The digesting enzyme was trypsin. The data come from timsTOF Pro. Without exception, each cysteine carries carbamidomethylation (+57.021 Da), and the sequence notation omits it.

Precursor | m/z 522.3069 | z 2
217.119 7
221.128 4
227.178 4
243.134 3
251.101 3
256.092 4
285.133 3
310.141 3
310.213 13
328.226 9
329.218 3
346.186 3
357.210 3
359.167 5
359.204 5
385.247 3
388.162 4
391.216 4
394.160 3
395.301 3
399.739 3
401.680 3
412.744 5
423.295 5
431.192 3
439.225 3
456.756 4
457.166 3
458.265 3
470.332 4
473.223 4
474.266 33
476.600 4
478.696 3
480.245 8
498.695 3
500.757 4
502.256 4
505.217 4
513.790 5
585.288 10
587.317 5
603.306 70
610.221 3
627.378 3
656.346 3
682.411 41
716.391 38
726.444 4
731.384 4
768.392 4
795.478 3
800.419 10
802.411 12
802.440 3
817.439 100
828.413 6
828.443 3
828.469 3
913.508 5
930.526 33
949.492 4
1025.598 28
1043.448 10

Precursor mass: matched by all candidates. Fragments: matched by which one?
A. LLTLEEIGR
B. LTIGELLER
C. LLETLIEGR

Option A.

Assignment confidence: near certain, 99%
Fragment assignments:
817.439  y7
603.306  y5
716.391  y6
474.266  y4
930.526  y8
310.213  b3-H2O
585.288  y5-H2O
800.419  y7-NH3
328.226  b3
913.508  y8-NH3
423.295  b4-H2O
513.790  parent-NH3++
227.178  b2
473.223  internal-TLEE
456.756  y8-H2O++
243.134  internal-LE